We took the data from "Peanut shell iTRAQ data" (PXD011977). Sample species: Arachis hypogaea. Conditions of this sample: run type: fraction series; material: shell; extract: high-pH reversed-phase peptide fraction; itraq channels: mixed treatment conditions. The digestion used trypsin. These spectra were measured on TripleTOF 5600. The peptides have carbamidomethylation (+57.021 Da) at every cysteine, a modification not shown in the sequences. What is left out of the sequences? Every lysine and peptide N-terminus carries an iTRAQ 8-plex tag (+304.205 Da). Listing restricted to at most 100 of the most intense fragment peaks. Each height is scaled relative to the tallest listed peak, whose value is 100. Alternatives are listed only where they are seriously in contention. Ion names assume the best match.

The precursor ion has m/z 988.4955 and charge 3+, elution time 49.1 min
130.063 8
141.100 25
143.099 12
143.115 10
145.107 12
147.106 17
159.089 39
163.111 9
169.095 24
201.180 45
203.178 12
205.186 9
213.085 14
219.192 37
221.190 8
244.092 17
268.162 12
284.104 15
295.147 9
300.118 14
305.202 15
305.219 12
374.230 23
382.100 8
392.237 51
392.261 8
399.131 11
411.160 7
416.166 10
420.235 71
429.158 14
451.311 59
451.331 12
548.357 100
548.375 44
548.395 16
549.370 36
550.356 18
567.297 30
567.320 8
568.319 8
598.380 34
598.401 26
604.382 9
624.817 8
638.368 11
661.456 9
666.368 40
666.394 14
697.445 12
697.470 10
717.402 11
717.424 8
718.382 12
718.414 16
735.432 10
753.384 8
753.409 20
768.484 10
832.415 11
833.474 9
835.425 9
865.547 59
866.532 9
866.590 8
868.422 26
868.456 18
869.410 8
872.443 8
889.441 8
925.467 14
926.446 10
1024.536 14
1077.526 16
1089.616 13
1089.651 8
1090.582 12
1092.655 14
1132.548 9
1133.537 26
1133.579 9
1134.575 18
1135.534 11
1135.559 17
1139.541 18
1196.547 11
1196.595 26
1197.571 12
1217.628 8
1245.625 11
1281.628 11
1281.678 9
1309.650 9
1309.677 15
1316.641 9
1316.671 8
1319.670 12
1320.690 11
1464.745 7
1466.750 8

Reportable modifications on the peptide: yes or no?
Yes: deamidation on N5.

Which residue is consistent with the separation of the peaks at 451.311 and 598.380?
The gap amounts to 147.069; the matching residue is phenylalanine (F) at residue mass 147.068.

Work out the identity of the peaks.
y1 +K 451.311, y2 +F 598.380, y3 +V 697.445, y4 +A 768.484, y5 +P 865.547, b1 +D 420.235, b2 +F 567.297, b3 +V 666.368, b4 +S 753.409, b5 +N(+0.98) 868.422, b6 +G 925.467, b7 +V 1024.536, b8 +D 1139.541, b9 +G 1196.595, b10 +I 1309.650, a1 392.237, a3 638.368, int PAV 268.162, W immonium 159.089

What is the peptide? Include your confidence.
DFVSN(+0.98)GVDGIWNDMNEPAVFK - 0.99

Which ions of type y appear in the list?
y1, y2, y3, y4 and y5.

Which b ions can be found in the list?
b1, b2, b3, b4, b5, b6, b7, b8, b9 and b10.